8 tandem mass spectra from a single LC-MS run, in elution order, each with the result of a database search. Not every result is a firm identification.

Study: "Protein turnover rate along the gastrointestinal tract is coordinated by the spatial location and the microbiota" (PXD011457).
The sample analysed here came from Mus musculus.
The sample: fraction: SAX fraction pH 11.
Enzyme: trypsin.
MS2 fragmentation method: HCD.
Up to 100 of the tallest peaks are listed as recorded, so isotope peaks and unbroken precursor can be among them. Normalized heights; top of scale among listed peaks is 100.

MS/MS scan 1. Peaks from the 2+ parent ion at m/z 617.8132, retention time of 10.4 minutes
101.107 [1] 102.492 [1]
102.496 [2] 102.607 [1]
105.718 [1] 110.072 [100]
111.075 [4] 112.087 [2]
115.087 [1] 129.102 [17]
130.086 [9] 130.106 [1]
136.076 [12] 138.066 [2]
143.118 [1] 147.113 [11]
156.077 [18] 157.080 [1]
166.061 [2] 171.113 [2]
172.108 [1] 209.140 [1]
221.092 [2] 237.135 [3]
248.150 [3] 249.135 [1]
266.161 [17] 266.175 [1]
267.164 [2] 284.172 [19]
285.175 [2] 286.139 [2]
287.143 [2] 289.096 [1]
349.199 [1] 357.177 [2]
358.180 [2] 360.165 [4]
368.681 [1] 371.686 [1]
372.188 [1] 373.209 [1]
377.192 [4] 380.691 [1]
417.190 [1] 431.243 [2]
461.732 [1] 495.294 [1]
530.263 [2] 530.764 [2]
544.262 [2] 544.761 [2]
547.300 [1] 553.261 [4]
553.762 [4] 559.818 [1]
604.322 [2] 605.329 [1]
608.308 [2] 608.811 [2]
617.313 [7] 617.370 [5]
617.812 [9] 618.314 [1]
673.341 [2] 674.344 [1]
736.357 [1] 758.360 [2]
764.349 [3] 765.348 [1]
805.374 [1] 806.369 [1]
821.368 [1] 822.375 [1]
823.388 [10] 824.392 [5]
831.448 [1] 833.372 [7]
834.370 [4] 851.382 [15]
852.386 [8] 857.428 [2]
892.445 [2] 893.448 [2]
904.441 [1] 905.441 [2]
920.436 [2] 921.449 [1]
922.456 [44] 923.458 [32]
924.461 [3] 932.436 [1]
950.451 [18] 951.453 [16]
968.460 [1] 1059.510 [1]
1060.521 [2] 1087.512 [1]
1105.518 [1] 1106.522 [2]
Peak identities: 147.113 -> y1 +K; 284.172 -> y2 +H; 758.360 -> y7; 857.428 -> y8 +V; 221.092 -> b2 +YG; 377.192 -> b3 +R; 547.300 -> b5 +VA; 604.322 -> b6 +G; 764.349 -> b7 +C(+57.02); 851.382 -> b8 +S; 950.451 -> b9 +V; 1087.512 -> b10 +H; 544.262 -> b10(2+); 129.102 -> y1-H2O; 130.086 -> y1-NH3; 266.161 -> y2-H2O; 360.165 -> b3-NH3; 833.372 -> b8-H2O; 417.190 -> b8-H2O(2+); 932.436 -> b9-H2O; 349.199 -> a3; 736.357 -> a7; 823.388 -> a8; 922.456 -> a9; 1059.510 -> a10; 608.308 -> p-H2O(2+); 617.313 -> p(2+); 143.118 -> internal VA-CO; 171.113 -> internal VA; 209.140 -> internal VH-CO; 237.135 -> internal VH; 289.096 -> internal AGC(+57.02); 101.107 -> immonium K; 110.072 -> immonium H; 112.087 -> immonium R-NH3; 136.076 -> immonium Y; 111.075 -> immonium H M+1; 130.106 -> y1-H2O M+1; 267.164 -> y2-H2O M+1; 285.175 -> y2 M+1; 544.761 -> b10(2+) M+1; 605.329 -> b6 M+1; 608.811 -> p-H2O(2+) M+1; 617.812 -> p(2+) M+1; 618.314 -> p(2+) M+2; 765.348 -> b7 M+1; 824.392 -> a8 M+1; 834.370 -> b8-H2O M+1; 852.386 -> b8 M+1; 923.458 -> a9 M+1; 924.461 -> a9 M+2; 951.453 -> b9 M+1; 1060.521 -> a10 M+1
Interpretation: YGRVAGC(+57.02)SVHK via the M+1 peak (prob. 99%)
Modifications: carbamidomethylation on C7 | Calculated monoisotopic mass: 1232.6084 Da | Residues the ladder does not order: Y1-G2

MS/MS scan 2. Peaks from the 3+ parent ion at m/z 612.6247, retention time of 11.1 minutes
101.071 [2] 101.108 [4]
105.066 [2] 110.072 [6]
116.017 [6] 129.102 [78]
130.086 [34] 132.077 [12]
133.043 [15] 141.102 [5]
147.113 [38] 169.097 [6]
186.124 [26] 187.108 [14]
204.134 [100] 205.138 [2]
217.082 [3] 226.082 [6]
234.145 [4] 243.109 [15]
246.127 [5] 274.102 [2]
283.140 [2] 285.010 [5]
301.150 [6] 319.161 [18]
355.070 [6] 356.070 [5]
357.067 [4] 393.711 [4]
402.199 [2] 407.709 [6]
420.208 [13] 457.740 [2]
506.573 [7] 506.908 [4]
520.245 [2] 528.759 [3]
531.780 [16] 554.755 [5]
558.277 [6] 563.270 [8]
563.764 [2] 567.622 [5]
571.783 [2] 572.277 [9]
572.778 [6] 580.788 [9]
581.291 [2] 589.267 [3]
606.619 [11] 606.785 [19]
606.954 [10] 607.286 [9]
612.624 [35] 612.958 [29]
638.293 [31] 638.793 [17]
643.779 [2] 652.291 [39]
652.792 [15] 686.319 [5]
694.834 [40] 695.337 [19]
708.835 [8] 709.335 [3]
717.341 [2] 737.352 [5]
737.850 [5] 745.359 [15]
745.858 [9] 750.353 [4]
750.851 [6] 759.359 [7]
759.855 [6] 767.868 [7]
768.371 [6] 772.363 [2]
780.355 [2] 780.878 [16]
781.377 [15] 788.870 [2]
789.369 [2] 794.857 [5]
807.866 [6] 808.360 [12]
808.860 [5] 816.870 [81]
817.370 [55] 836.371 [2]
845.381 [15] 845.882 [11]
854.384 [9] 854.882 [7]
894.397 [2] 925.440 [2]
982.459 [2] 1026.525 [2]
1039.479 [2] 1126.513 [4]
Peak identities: 147.113 -> y1 +K; 204.134 -> y2 +G; 319.161 -> y3 +N(+0.98); 420.208 -> y4 +T; 780.355 -> y7 +SC(+57.02)I; 894.397 -> y9 +GG; 243.109 -> b2 +NQ; 407.709 -> b6(2+); 528.759 -> b9(2+) +QGG; 572.277 -> b10(2+) +S; 652.291 -> b11(2+) +C(+57.02); 708.835 -> b12(2+) +I; 759.359 -> b13(2+) +T; 816.870 -> b14(2+) +N(+0.98); 845.381 -> b15(2+) +G; 129.102 -> y1-H2O; 130.086 -> y1-NH3; 186.124 -> y2-H2O; 187.108 -> y2-NH3; 301.150 -> y3-H2O; 402.199 -> y4-H2O; 788.870 -> y14-NH3(2+); 226.082 -> b2-NH3; 925.440 -> b7-NH3; 982.459 -> b8-NH3; 1039.479 -> b9-NH3; 520.245 -> b9-NH3(2+); 1126.513 -> b10-NH3; 563.270 -> b10-H2O(2+); 563.764 -> b10-NH3(2+); 643.779 -> b11-NH3(2+); 750.353 -> b13-H2O(2+); 750.851 -> b13-NH3(2+); 807.866 -> b14-H2O(2+); 808.360 -> b14-NH3(2+); 836.371 -> b15-H2O(2+); 606.619 -> p-H2O(3+); 612.624 -> p(3+); 217.082 -> internal TN(+0.98); 274.102 -> internal TN(+0.98)G; 101.071 -> immonium Q; 101.108 -> immonium K; 133.043 -> immonium C(cam); 205.138 -> y2 M+1; 572.778 -> b10(2+) M+1; 606.954 -> p-H2O(3+) M+1; 607.286 -> p-H2O(3+) M+2; 612.958 -> p(3+) M+1; 652.792 -> b11(2+) M+1; 709.335 -> b12(2+) M+1; 759.855 -> b13(2+) M+1; 789.369 -> y14-NH3(2+) M+1; 808.860 -> b14-NH3(2+) M+1; 817.370 -> b14(2+) M+1; 845.882 -> b15(2+) M+1
Interpretation: NQVRRC(+57.02)QGGSC(+57.02)ITN(+0.98)GK (prob. 99%)
Modifications: carbamidomethylation on C6, carbamidomethylation on C11 and deamidation on N14 | Calculated monoisotopic mass: 1834.8526 Da | Error: -0.2 ppm | Residues the ladder does not order: N1-Q2, V3-C6

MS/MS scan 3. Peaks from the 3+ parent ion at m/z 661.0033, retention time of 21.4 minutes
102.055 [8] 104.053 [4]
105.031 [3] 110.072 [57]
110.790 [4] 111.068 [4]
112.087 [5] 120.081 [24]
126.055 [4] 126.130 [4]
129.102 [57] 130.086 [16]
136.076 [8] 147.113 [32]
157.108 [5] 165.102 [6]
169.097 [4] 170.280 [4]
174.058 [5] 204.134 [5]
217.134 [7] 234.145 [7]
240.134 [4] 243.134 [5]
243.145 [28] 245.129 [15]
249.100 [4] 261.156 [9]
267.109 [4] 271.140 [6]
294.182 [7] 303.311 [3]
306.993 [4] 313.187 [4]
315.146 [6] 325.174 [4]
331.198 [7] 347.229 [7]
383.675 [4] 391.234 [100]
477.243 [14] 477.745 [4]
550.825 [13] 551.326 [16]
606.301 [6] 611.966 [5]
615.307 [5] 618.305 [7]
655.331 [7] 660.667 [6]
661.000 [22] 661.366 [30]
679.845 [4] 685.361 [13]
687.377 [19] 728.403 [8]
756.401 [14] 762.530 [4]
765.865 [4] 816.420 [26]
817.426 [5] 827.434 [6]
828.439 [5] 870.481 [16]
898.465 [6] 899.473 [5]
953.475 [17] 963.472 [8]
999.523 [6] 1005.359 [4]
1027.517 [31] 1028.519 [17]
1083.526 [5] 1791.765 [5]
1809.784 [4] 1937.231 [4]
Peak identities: 147.113 -> y1 +K; 234.145 -> y2 +S; 331.198 -> y3 +P; 687.377 -> y6 +ARE; 816.420 -> y7 +E; 953.475 -> y8 +H; 477.243 -> y8(2+); 685.361 -> b7; 756.401 -> b8 +A; 827.434 -> b9 +A; 898.465 -> b10 +A; 1027.517 -> b11 +E; 129.102 -> y1-H2O; 130.086 -> y1-NH3; 313.187 -> y3-H2O; 728.403 -> a8; 870.481 -> a10; 999.523 -> a11; 660.667 -> p(3+); 102.055 -> immonium E; 110.072 -> immonium H; 112.087 -> immonium R-NH3; 477.745 -> y8(2+) M+1; 661.000 -> p(3+) M+1; 817.426 -> y7 M+1; 828.439 -> b9 M+1; 899.473 -> b10 M+1; 1028.519 -> b11 M+1
Interpretation: RPASVSSAAAEHEAREPSK via the M+1 peak (prob. 99%)
Modifications: none | Calculated monoisotopic mass: 1978.9821 Da | Residues the ladder does not order: R1-S7, A14-E16

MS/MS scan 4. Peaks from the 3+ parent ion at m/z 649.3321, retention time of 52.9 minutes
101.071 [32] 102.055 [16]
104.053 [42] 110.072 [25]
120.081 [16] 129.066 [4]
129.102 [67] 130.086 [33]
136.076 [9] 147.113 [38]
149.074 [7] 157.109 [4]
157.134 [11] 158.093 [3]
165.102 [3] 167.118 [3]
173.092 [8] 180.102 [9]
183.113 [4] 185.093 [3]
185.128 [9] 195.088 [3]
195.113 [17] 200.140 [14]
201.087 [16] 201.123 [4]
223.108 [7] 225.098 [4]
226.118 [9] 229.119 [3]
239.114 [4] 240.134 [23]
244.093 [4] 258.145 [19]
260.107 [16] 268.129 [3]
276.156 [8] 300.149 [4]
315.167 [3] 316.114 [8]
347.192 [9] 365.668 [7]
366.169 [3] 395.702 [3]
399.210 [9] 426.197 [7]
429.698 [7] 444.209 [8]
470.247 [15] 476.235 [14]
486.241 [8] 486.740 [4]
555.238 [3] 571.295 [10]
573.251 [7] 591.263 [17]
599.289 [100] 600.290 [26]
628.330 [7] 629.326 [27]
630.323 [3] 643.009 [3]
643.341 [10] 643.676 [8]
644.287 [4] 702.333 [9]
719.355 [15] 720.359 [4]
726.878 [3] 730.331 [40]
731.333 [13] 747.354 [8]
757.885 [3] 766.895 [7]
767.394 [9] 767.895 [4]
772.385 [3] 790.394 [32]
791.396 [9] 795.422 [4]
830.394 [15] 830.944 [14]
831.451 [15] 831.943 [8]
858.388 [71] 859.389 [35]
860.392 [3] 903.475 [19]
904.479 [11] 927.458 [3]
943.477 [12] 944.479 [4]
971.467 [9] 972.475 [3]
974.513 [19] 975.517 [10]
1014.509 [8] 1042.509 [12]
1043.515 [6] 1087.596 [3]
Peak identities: 147.113 -> y1 +K; 276.156 -> y2 +E; 347.192 -> y3 +A; 476.235 -> y4 +E; 591.263 -> y5 +D; 719.355 -> y6 +K; 790.394 -> y7 +A; 395.702 -> y7(2+); 903.475 -> y8 +I; 974.513 -> y9 +A; 1087.596 -> y10 +L; 399.210 -> b3 +RQN; 470.247 -> b4 +A; 599.289 -> b5 +E; 300.149 -> b5(2+); 730.331 -> b6 +M; 365.668 -> b6(2+); 858.388 -> b7 +Q; 429.698 -> b7(2+); 971.467 -> b8 +L; 486.241 -> b8(2+); 1042.509 -> b9 +A; 129.102 -> y1-H2O; 130.086 -> y1-NH3; 258.145 -> y2-H2O; 573.251 -> y5-H2O; 702.333 -> y6-NH3; 772.385 -> y7-H2O; 571.295 -> a5; 830.394 -> a7; 943.477 -> a8; 1014.509 -> a9; 157.134 -> internal LA-CO; 173.092 -> internal AE-CO; 185.128 -> internal LA; 200.140 -> internal AK; 201.087 -> internal AE; 260.107 -> internal MQ; 315.167 -> internal AKD; 316.114 -> internal DEA; 444.209 -> internal AKDE; 101.071 -> immonium Q; 102.055 -> immonium E; 104.053 -> immonium M; 366.169 -> b6(2+) M+1; 486.740 -> b8(2+) M+1; 600.290 -> b5 M+1; 720.359 -> y6 M+1; 731.333 -> b6 M+1; 791.396 -> y7 M+1; 859.389 -> b7 M+1; 860.392 -> b7 M+2; 904.479 -> y8 M+1; 944.479 -> a8 M+1; 972.475 -> b8 M+1; 975.517 -> y9 M+1; 1043.515 -> b9 M+1
Interpretation: RQNAEMQLAIAKDEAEK via the M+1 peak (prob. 99%)
Modifications: none | Calculated monoisotopic mass: 1943.9735 Da | Residues the ladder does not order: R1-N3

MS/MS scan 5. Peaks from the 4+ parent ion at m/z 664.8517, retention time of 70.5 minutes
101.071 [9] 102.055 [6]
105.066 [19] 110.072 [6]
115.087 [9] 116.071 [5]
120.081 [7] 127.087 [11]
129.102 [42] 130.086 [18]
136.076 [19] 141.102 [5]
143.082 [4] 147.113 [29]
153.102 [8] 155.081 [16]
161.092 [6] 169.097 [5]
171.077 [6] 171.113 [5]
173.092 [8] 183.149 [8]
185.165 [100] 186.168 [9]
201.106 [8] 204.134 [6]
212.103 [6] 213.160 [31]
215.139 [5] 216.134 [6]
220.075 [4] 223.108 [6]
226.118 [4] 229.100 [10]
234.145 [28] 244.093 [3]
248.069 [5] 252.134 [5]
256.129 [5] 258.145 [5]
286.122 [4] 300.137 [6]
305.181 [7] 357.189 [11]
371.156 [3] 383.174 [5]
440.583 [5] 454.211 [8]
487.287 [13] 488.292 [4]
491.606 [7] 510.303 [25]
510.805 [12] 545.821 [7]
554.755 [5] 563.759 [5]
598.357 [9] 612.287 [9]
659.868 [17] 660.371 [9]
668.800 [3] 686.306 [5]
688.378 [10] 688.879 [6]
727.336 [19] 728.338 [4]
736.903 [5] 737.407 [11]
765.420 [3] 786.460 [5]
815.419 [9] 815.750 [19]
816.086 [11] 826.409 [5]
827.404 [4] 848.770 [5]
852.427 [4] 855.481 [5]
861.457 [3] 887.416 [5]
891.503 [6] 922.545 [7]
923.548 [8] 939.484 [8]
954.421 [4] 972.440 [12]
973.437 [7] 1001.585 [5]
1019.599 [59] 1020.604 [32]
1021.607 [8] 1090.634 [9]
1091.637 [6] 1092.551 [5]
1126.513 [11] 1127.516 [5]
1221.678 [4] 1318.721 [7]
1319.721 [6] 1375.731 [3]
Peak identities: 147.113 -> y1 +K; 234.145 -> y2 +S; 598.357 -> y6; 922.545 -> y9 +PRA; 1019.599 -> y10 +P; 510.303 -> y10(2+); 1090.634 -> y11 +A; 545.821 -> y11(2+); 1221.678 -> y12 +M; 1318.721 -> y13 +P; 659.868 -> y13(2+); 688.378 -> y14(2+) +G; 736.903 -> y15(2+) +P; 491.606 -> y15(3+); 765.420 -> y16(2+) +G; 815.419 -> y25(3+); 213.160 -> b2 +IV; 939.484 -> b9; 129.102 -> y1-H2O; 130.086 -> y1-NH3; 216.134 -> y2-H2O; 1001.585 -> y10-H2O; 185.165 -> a2; 127.087 -> internal PG-CO; 141.102 -> internal AP-CO; 155.081 -> internal PG; 169.097 -> internal AP; 171.113 -> internal VA; 201.106 -> internal PM-CO; 212.103 -> internal GPG; 226.118 -> internal APG; 229.100 -> internal PM; 252.134 -> internal PGP; 256.129 -> internal PGT; 286.122 -> internal GPM; 300.137 -> internal PMA; 357.189 -> internal AER; 371.156 -> internal PGTN(+0.98); 383.174 -> internal PGPM; 454.211 -> internal PGPMA; 102.055 -> immonium E; 186.168 -> a2 M+1; 510.805 -> y10(2+) M+1; 660.371 -> y13(2+) M+1; 688.879 -> y14(2+) M+1; 815.750 -> y25(3+) M+1; 816.086 -> y25(3+) M+2; 923.548 -> y9 M+1; 1020.604 -> y10 M+1; 1021.607 -> y10 M+2; 1091.637 -> y11 M+1; 1319.721 -> y13 M+1
Interpretation: IVAERPGTN(+0.98)STGPGPMAPPRAPGPLSK (prob. 90%)
Modifications: deamidation on N9 | Calculated monoisotopic mass: 2655.3803 Da | Error: -1.0 ppm | Residues the ladder does not order: I1-V2, A3-N9, S10-T11, P19-A21, P22-L25

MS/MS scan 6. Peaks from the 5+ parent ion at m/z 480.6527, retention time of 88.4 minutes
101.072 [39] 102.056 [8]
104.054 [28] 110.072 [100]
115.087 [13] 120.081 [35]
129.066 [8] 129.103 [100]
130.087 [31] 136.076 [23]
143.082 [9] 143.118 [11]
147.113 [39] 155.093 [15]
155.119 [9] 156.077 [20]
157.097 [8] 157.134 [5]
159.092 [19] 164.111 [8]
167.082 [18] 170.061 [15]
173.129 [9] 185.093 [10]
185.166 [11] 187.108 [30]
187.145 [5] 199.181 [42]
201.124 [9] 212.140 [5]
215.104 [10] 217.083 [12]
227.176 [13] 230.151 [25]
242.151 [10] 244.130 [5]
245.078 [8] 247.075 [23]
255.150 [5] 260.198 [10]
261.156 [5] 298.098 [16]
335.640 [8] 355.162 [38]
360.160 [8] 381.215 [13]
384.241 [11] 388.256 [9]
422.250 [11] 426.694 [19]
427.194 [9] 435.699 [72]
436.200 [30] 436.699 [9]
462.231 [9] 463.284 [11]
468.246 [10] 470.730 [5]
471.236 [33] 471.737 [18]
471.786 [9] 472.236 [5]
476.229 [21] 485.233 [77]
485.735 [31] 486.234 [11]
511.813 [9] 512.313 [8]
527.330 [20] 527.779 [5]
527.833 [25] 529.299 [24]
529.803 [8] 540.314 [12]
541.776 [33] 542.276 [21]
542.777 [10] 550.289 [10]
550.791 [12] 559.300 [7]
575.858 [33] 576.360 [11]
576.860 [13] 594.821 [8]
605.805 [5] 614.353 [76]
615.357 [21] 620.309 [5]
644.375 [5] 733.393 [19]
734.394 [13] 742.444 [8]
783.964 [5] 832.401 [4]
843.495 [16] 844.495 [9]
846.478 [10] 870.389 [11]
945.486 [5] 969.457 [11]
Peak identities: 147.113 -> y1 +K; 260.198 -> y2 +I; 388.256 -> y3 +Q; 614.353 -> y5 +PE; 742.444 -> y6 +K; 843.495 -> y7 +T; 422.250 -> y7(2+); 471.786 -> y8(2+) +V; 529.299 -> y9(2+) +D; 594.821 -> y10(2+) +M; 298.098 -> b2 +HC(+57.02); 335.640 -> b5(2+) +SER; 870.389 -> b7 +LS; 435.699 -> b7(2+); 969.457 -> b8 +V; 485.233 -> b8(2+); 541.776 -> b9(2+) +L; 605.805 -> b10(2+) +Q; 129.103 -> y1-H2O; 130.087 -> y1-NH3; 426.694 -> b7-H2O(2+); 476.229 -> b8-H2O(2+); 355.162 -> internal PEQ; 468.246 -> internal PEQI; 101.072 -> immonium Q; 102.056 -> immonium E; 104.054 -> immonium M; 110.072 -> immonium H; 427.194 -> b7-H2O(2+) M+1; 436.200 -> b7(2+) M+1; 436.699 -> b7(2+) M+2; 485.735 -> b8(2+) M+1; 486.234 -> b8(2+) M+2; 529.803 -> y9(2+) M+1; 542.276 -> b9(2+) M+1; 542.777 -> b9(2+) M+2; 615.357 -> y5 M+1; 844.495 -> y7 M+1
Interpretation: HC(+57.02)SERLSVLQMDVTKPEQIK via the M+1 peak (prob. 99%)
Modifications: carbamidomethylation on C2 | Calculated monoisotopic mass: 2397.2145 Da | Residues the ladder does not order: H1-C2, S3-R5, L6-S7, P16-E17

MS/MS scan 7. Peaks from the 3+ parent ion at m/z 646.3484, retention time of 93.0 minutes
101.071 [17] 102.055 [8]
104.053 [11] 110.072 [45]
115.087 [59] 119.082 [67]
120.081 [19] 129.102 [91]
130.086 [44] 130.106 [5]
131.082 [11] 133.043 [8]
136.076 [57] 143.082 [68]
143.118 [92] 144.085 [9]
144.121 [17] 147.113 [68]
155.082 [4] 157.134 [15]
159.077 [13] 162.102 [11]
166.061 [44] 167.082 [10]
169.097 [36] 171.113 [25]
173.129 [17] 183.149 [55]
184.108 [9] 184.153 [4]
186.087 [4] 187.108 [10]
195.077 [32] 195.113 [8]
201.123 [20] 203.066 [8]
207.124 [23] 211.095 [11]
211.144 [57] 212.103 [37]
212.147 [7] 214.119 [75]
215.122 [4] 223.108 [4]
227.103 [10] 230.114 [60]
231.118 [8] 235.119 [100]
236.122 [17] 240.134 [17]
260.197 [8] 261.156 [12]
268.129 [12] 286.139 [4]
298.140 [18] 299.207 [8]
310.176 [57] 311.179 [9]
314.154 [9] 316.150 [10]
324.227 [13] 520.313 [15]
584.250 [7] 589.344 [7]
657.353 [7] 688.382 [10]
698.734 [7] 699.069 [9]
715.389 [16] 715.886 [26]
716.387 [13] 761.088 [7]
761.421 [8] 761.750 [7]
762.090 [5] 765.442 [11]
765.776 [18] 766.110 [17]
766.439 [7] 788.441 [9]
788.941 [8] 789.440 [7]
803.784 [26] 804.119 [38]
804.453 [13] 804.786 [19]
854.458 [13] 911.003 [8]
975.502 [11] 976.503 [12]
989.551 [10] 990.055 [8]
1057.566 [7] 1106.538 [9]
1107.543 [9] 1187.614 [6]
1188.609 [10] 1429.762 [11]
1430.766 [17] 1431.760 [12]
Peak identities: 147.113 -> y1 +K; 261.156 -> y3 +GG; 131.082 -> y3(2+); 211.095 -> y4(2+) +C(+57.02); 975.502 -> y9; 1106.538 -> y10 +M; 1429.762 -> y13 +PLI; 715.389 -> y13(2+); 159.077 -> b2 +SA; 129.102 -> y1-H2O; 130.086 -> y1-NH3; 187.108 -> y2-NH3; 102.055 -> immonium E; 104.053 -> immonium M; 110.072 -> immonium H; 133.043 -> immonium C(cam); 130.106 -> y1-H2O M+1; 715.886 -> y13(2+) M+1; 716.387 -> y13(2+) M+2; 976.503 -> y9 M+1; 1107.543 -> y10 M+1; 1430.766 -> y13 M+1; 1431.760 -> y13 M+2
Interpretation: SAIPHPLIMGVIREC(+57.02)GGK via the M+2 peak (prob. 40%) / something else (prob. 60%)

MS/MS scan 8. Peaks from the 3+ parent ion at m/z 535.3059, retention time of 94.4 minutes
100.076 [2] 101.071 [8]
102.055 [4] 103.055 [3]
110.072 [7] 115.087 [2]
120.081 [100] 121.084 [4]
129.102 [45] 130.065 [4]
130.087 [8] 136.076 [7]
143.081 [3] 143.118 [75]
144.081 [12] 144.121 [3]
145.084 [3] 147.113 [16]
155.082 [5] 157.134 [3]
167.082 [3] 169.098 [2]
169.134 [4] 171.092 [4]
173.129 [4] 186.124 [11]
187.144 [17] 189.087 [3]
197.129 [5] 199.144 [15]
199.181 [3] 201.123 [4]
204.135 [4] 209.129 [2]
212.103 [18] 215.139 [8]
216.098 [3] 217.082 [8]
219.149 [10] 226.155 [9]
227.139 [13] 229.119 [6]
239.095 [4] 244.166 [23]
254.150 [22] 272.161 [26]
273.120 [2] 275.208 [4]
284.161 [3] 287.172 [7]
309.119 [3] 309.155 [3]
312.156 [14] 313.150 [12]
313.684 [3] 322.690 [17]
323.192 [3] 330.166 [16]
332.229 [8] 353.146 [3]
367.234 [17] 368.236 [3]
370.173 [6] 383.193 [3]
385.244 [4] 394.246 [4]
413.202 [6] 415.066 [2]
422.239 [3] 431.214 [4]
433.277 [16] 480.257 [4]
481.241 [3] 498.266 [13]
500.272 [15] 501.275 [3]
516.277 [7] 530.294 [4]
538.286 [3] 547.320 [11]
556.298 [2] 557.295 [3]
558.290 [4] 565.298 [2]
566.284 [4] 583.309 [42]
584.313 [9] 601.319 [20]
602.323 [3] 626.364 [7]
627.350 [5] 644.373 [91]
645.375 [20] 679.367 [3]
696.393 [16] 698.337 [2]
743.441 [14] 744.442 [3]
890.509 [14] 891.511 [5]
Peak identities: 147.113 -> y1 +K; 275.208 -> y2 +K; 332.229 -> y3 +G; 433.277 -> y4 +T; 547.320 -> y5 +N; 644.373 -> y6 +P; 322.690 -> y6(2+); 743.441 -> y7 +V; 890.509 -> y8 +F; 272.161 -> b2 +(+57.02)-LT; 385.244 -> b3 +L; 500.272 -> b4 +D; 601.319 -> b5 +T; 129.102 -> y1-H2O; 130.087 -> y1-NH3; 530.294 -> y5-NH3; 626.364 -> y6-H2O; 627.350 -> y6-NH3; 313.684 -> y6-H2O(2+); 254.150 -> b2-H2O; 367.234 -> b3-H2O; 583.309 -> b5-H2O; 696.393 -> b6-H2O; 143.118 -> a1; 244.166 -> a2; 169.134 -> internal VP-CO; 186.124 -> internal GK; 187.144 -> internal TL-CO; 189.087 -> internal DT-CO; 197.129 -> internal VP; 201.123 -> internal LD-CO; 212.103 -> internal PN; 215.139 -> internal TL; 216.098 -> internal NT; 217.082 -> internal DT; 229.119 -> internal LD; 273.120 -> internal NTG; 287.172 -> internal TGK; 312.156 -> internal TLD-H2O; 313.150 -> internal PNT; 330.166 -> internal TLD; 370.173 -> internal PNTG; 431.214 -> internal TLDT; 498.266 -> internal PNTGK; 120.081 -> immonium F; 121.084 -> immonium F M+1; 144.121 -> a1 M+1; 323.192 -> y6(2+) M+1; 368.236 -> b3-H2O M+1; 501.275 -> b4 M+1; 584.313 -> b5-H2O M+1; 602.323 -> b5 M+1; 645.375 -> y6 M+1; 744.442 -> y7 M+1; 891.511 -> y8 M+1
Interpretation: (+57.02)-LTLDTIFVPNTGKK (prob. 75%) / something else (prob. 25%)